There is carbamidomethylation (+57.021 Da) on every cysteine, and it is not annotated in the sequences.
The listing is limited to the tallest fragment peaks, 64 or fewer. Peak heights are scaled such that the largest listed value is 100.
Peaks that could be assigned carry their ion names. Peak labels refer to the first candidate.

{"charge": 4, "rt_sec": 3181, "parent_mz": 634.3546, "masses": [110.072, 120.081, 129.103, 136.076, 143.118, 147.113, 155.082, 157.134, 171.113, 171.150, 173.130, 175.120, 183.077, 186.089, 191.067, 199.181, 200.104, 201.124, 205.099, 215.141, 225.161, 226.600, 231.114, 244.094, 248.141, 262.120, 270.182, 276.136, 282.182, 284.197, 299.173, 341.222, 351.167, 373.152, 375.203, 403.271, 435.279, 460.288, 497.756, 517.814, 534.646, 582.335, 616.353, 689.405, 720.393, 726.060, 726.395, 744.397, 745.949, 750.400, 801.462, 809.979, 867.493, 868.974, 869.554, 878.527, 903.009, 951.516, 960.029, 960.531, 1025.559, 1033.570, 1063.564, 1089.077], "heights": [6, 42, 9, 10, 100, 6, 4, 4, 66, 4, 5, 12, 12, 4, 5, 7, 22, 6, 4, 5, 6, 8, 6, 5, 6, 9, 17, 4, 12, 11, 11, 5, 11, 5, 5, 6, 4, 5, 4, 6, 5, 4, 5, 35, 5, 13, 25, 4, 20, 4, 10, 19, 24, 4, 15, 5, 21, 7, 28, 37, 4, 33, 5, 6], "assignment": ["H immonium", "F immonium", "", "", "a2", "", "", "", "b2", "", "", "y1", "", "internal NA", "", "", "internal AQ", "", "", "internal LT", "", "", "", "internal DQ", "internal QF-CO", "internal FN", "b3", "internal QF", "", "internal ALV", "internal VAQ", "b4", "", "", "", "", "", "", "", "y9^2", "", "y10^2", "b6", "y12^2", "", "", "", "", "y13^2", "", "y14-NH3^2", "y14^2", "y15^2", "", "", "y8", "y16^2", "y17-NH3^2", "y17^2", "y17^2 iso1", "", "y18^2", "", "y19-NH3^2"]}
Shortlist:
#1 AVVAQFNADQLLTERPHVSALVR (prob. 99%)
PTMs: none; Formula: C112H184N34O33; Monoisotopic mass: 2533.3765 Da; Precursor mass error: +5.0 ppm; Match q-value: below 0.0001; Source protein: Prohibitin-3, mitochondrial (PHB3, O04331)

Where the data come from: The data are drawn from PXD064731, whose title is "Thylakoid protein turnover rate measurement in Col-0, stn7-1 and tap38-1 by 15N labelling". The material is from Arabidopsis thaliana. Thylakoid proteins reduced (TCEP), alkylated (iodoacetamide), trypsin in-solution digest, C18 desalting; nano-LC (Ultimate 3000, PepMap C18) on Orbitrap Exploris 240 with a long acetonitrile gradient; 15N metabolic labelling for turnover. Sample conditions: strain: Col-0; genotype: wild type; treatment: 15N metabolic labelling. The enzyme used for digestion was trypsin. The fragmentation method was HCD, and the measurements were made on Orbitrap Exploris 240.